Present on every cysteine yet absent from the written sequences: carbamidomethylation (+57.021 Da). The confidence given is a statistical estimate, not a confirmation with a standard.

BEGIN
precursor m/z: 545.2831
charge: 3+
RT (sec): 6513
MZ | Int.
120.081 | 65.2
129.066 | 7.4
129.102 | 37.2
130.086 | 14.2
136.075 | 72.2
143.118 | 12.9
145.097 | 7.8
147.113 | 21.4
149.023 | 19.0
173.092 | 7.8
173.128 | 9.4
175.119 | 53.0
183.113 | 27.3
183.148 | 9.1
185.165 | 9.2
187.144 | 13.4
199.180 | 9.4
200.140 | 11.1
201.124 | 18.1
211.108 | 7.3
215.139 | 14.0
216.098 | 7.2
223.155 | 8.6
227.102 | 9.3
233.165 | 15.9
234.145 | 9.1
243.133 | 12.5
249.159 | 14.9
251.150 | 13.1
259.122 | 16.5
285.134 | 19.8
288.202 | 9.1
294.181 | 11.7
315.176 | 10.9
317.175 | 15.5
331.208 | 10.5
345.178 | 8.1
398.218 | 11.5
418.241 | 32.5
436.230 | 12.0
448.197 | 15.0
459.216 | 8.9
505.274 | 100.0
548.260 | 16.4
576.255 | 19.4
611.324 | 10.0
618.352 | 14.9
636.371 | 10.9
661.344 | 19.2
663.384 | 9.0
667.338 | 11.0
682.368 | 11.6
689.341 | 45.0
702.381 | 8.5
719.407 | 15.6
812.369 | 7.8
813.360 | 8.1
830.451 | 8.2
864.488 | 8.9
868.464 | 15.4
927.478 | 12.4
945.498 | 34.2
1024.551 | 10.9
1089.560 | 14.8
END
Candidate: AGYFHLPETLSSGVR
Confidence: firm, 99%
Alternatives: none found
PTMs: none
Calculated mass: 1632.8260 Da
Precursor mass error: +0.9 ppm
Bonds covered: 9 of 14
From protein: non-specific serine/threonine protein kinase (A0A3G6V9T0)
Position in protein: 232-246
Species: Schistosoma mansoni
Order not shown by the fragments: A1-G2, Y3-H5, P7-E8, G13-V14
What each peak is: F immonium (120.081) | b2 (129.066) | Y immonium (136.075) | int(LS-CO) (173.128) | y1 (175.119) | int(LS-H2O) (183.113) | int(TL-CO) (187.144) | int(LS) (201.124) | int(TL) (215.139) | int(HL-CO) (223.155) | int(PE) (227.102) | int(HL) (251.150) | int(FH) (285.134) | y3 (331.208) | b6 2+ (345.178) | int(FHL) (398.218) | y4 (418.241) | int(YFH) (448.197) | y5 (505.274) | a5 (548.260) | b5 (576.255) | y6 (618.352) | a6 (661.344) | b6 (689.341) | y7-NH3 (702.381) | y7 (719.407) | y9 (945.498)

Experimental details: The sample was taken from Schistosoma mansoni. Digestion protease: trypsin.